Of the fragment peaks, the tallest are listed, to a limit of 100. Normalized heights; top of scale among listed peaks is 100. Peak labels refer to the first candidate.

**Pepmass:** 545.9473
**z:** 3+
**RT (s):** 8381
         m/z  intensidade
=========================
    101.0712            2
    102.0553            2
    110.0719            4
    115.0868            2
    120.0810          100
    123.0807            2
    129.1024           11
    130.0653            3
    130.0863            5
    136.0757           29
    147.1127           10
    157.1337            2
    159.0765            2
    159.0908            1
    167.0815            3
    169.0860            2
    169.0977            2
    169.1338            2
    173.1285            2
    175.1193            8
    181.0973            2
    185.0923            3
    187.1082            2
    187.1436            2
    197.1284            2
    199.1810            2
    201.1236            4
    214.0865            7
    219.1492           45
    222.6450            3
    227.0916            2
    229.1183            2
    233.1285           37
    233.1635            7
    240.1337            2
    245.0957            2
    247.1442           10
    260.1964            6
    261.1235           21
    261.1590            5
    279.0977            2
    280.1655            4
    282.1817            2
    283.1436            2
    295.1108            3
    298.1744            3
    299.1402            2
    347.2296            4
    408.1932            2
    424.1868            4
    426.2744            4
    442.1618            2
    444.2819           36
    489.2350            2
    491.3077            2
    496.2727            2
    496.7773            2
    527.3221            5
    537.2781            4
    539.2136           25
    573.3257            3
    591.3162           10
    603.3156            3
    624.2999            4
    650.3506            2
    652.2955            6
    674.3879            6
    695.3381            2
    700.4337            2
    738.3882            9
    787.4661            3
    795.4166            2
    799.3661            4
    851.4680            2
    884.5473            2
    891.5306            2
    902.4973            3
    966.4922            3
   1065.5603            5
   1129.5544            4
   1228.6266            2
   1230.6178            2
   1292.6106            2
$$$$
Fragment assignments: F immonium = 120.0810, y1-18 = 129.1024, y1-17 = 130.0863, Y immonium = 136.0757, y1 = 147.1127, int PS-18 = 167.0815, int VP-28 = 169.1338, int SL-28 = 173.1285, int PS = 185.0923, int VP = 197.1284, int SL = 201.1236, a2 = 219.1492, y4^2 = 222.6450, int DL = 229.1183, int PY-28 = 233.1285, int LF-28 = 233.1635, int M[Oxidation]P = 245.0957, b2 = 247.1442, y2 = 260.1964, int PY = 261.1235, int LF = 261.1590, int YD = 279.0977, int PSL-18 = 280.1655, int FM[Oxidation] = 295.1108, int PSL = 298.1744, y3 = 347.2296, int LFM[Oxidation] = 408.1932, int PYY = 424.1868, y4-18 = 426.2744, int YYD = 442.1618, y4 = 444.2819, int PYYD = 539.2136, y5 = 591.3162, int PYYDL = 652.2955, y6-64 = 674.3879, y11^2 = 695.3381, y6 = 738.3882, y7-64 = 787.4661, int PYYDLF = 799.3661, y7 = 851.4680, y8-64 = 902.4973, y8 = 966.4922, y9-64 = 1065.5603, y9 = 1129.5544, y10-64 = 1228.6266, y10 = 1292.6106
ID: FVPYYDLFM[Oxidation]PSLK (0.60); alternatively FVPYYDIFM[Oxidation]PSLK (0.25)
These differ only by I and L, which have the same mass.
Observed mass: 1634.820 Da

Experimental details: Source species: Homo sapiens. The proteins were cleaved with trypsin. How were the ions fragmented? By HCD.